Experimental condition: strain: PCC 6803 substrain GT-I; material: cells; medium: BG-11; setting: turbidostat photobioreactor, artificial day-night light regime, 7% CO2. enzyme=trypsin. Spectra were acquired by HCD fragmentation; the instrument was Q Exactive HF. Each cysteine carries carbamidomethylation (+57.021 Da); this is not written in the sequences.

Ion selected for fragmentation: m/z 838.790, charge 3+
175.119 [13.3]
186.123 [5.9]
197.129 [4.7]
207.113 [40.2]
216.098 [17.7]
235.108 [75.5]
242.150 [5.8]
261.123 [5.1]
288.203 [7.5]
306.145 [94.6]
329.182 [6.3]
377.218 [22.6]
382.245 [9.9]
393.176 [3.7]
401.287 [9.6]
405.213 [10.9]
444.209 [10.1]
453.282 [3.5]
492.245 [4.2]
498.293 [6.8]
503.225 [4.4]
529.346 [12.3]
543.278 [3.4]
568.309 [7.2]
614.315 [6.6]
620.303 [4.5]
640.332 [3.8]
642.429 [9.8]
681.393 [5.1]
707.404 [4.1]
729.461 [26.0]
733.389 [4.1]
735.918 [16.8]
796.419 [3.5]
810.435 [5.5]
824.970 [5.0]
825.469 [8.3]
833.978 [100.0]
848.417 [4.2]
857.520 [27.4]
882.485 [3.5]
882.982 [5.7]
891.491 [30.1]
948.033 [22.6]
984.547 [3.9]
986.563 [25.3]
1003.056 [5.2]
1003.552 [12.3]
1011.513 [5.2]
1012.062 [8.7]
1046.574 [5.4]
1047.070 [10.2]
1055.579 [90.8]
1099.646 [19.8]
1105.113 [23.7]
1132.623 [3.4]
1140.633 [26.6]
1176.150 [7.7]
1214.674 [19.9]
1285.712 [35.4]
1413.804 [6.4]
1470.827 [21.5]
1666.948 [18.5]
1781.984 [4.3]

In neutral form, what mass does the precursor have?
A neutral mass of 2513.348 Da follows from (m/z − 1.00728) × 3.

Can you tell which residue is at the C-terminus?
The residue is arginine (R).

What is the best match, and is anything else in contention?
YAAVSQLDPVGKADLEQSLQLLR
Assignment confidence: almost certain, 99%
Alternatives: none close

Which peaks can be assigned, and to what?
175.119 y1, 186.123 int GK, 197.129 int PV, 207.113 a2, 216.098 int SQ, 235.108 b2, 242.150 int QL, 288.203 y2, 306.145 b3, 329.182 int SQL, 377.218 a4, 382.245 int PVGK, 401.287 y3, 405.213 b4, 444.209 int SQLD, 453.282 int PVGKA, 492.245 b5, 529.346 y4, 568.309 int PVGKAD, 620.303 b6, 642.429 y5, 707.404 y12^2+, 729.461 y6, 733.389 b7, 735.918 y13^2+, 824.970 y15-H2O^2+, 825.469 y15-NH3^2+, 833.978 y15^2+, 848.417 b8, 857.520 y7, 882.485 y16-H2O^2+, 882.982 y16-NH3^2+, 891.491 y16^2+, 948.033 y17^2+, 986.563 y8, 1003.056 y18-H2O^2+, 1003.552 y18-NH3^2+, 1012.062 y18^2+, 1046.574 y19-H2O^2+, 1047.070 y19-NH3^2+, 1055.579 y19^2+, 1099.646 y9, 1105.113 y20^2+, 1140.633 y21^2+, 1176.150 y22^2+, 1214.674 y10, 1285.712 y11, 1413.804 y12, 1470.827 y13, 1666.948 y15, 1781.984 y16

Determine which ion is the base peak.
m/z 833.978 is assigned as y15^2+, that is, the last 15 residues (PVGKADLEQSLQLLR), charge 2+.